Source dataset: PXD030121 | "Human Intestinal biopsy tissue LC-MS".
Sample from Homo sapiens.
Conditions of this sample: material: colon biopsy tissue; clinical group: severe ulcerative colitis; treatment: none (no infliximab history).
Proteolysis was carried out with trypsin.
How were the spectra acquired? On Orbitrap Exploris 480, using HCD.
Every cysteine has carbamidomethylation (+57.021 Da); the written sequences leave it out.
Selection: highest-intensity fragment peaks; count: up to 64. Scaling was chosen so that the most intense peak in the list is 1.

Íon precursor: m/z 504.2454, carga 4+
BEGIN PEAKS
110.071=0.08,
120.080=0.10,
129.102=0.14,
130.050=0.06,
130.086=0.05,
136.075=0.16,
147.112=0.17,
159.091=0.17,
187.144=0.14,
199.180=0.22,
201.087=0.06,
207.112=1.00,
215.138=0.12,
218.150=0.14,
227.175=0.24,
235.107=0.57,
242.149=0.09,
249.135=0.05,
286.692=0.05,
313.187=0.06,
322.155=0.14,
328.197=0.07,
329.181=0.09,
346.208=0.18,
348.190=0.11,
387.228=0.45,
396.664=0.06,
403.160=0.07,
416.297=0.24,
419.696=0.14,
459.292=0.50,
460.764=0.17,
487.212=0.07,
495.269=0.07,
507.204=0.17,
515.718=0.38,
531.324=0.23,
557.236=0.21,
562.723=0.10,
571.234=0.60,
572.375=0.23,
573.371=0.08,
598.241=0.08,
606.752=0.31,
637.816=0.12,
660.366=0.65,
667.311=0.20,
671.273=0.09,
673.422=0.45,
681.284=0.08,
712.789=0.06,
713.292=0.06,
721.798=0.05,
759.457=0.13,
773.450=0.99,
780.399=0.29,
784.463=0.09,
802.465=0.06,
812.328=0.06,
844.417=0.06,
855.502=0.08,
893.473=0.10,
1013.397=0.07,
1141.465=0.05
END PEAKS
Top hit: WYHGHMSGGQAETLLQAK (confidence 99%)
Mods: none
Molecular formula: C89H132N26O26S
Intensity explained: 45%
Bond coverage: 12 of 17
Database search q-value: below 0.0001
Source protein: Tyrosine-protein phosphatase non-receptor type 6 (PTPN6, P29350)
Precursor neutral mass: 2012.952 Da
Residues the ladder does not order: W1-H3, G4-H5, S7-G9
Ion assignments: 110.07 imm. H, 129.10 y1-18, 130.09 y1-17, 136.08 imm. Y, 147.11 y1, 159.09 imm. W, 187.14 int TL-28, 199.18 int LL-28, 201.09 int AE, 215.14 int TL, 218.15 y2, 227.18 int LL, 242.15 int LQ, 286.69 y5^2+, 313.19 int LQA, 322.16 a2, 328.20 y3-18, 329.18 y3-17, 346.21 y3, 459.29 y4, 487.21 b3, 507.20 b9^2+, 562.72 b10-17^2+, 571.23 b10^2+, 572.38 y5, 598.24 b11-17^2+, 606.75 b11^2+, 671.27 b12^2+, 673.42 y6, 681.28 b5, 712.79 b13-18^2+, 713.29 b13-18^2+ iso1, 721.80 b13^2+, 802.47 y7, 812.33 b6, 1013.40 b9, 1141.47 b10
Probable co-eluting peptide: SFLEDIRK, 2+, precursor 504.28. Ions: 235.11 b2, 348.19 b3, 416.30 y3, 531.32 y4, 660.37 y5, 773.45 y6